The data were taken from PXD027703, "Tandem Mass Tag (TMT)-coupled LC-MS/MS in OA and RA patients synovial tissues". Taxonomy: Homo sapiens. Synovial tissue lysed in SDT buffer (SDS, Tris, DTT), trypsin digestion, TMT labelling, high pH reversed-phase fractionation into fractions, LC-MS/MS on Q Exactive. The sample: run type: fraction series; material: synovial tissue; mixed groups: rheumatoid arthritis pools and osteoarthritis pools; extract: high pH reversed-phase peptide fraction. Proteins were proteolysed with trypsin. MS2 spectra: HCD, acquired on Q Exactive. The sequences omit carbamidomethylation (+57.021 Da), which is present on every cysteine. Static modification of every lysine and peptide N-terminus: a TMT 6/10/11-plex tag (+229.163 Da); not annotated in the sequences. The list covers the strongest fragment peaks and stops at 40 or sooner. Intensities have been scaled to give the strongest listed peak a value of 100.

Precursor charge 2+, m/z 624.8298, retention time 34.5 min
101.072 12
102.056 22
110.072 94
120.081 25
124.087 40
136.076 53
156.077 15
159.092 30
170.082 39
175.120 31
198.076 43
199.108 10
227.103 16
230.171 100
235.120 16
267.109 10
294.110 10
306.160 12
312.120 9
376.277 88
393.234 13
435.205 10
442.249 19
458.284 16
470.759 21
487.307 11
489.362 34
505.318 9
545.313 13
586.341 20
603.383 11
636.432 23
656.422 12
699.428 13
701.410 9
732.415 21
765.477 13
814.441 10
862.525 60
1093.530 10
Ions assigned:
| m/z | ion |
|---|---|
| 175.12 | y1+ |
| 306.16 | y2+ |
| 435.21 | y3+ |
| 586.34 | b3+ |
| 699.43 | b4+ |
| 267.11 | y4-NH3++ |
| 101.07 | immonium Q |
| 102.06 | immonium E |
| 230.17 | intact tag |
Match: QDILDEMR (highly likely, 90%)
Modified residues: only the fixed ones
Elemental formula: C49[13C]4H90N13[15N]O18S
Error: +5.4 ppm
Matched intensity: 22%
Species: Homo sapiens
Residues the ladder does not order: Q1-I3